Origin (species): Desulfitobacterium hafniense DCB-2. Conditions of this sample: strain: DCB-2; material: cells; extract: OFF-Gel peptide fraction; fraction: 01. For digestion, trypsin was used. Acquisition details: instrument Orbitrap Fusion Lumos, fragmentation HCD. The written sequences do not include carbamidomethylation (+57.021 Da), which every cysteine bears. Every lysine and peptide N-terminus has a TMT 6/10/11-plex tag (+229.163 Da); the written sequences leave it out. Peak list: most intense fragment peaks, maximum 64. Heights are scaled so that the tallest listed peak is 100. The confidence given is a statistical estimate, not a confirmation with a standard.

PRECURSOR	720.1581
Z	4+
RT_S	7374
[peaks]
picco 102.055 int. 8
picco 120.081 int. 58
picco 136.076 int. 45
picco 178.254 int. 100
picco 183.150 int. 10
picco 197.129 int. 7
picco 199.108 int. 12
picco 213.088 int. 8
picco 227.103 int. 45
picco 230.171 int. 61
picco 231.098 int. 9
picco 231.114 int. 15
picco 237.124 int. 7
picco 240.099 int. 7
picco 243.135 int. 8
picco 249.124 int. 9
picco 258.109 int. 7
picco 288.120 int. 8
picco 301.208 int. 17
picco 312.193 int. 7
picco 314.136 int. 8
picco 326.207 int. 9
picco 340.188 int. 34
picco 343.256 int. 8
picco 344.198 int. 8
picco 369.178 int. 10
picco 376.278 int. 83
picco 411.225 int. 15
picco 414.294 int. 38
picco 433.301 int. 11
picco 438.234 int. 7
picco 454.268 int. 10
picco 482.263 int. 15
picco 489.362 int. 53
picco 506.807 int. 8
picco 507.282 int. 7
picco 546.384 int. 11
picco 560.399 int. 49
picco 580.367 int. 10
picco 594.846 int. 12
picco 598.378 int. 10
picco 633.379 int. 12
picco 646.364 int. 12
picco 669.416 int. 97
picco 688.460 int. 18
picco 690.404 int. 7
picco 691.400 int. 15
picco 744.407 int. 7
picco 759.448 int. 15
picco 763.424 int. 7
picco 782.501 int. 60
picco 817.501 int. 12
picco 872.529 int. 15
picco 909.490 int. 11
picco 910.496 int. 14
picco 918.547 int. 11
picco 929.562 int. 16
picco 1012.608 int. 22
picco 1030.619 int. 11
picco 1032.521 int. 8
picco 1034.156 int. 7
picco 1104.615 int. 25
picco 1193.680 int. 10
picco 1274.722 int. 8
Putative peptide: AIPSAIFTYPEIAAVGETEQALK
Match confidence: 99%
Chemical formula: C127[13C]8H215N27[15N]2O39
Precursor error: +3.2 ppm
Explained intensity: 71%
Backbone bonds with an ion: 16 of 22
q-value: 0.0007
Protein: Dihydrolipoyl dehydrogenase (Dhaf_4074, B8FT67)
Protein positions: 341-363
Organism: Desulfitobacterium hafniense
Order taken from the database: P3-S4, P10-A13, A14-V15, G16-E17
Fragment annotation:
| m/z | ion |
|---|---|
| 669.416 | b_5 |
| 376.278 | y_1 |
| 230.171 | intact tag |
| 782.501 | b_6 |
| 120.081 | immonium F |
| 489.362 | y_2 |
| 560.399 | y_3 |
| 227.103 | PE internal |
| 136.076 | immonium Y |
| 414.294 | b_2 |
| 340.188 | PEI internal |
| 1104.615 | y_8 |
| 1012.608 | b_8-H2O |
| 688.460 | y_4 |
| 301.208 | b_1 |
| 929.562 | b_7 |
| 482.263 | PEIAA internal |
| 411.225 | PEIA internal |
| 231.114 | FT-H2O internal |
| 817.501 | y_5 |
| 199.108 | PE-CO internal |
| 918.547 | y_6 |
| 1030.619 | b_8 |
| 598.378 | b_4 |
| 1193.680 | b_9 |
| 580.367 | b_4-H2O |
| 231.098 | ET internal |
| 249.124 | FT internal |
| 243.135 | EI internal |
| 1274.722 | y_10 |
| 102.055 | immonium E |
| 288.120 | GET internal |
| 213.088 | ET-H2O internal |
| 240.099 | EQ-H2O internal |
| 258.109 | EQ internal |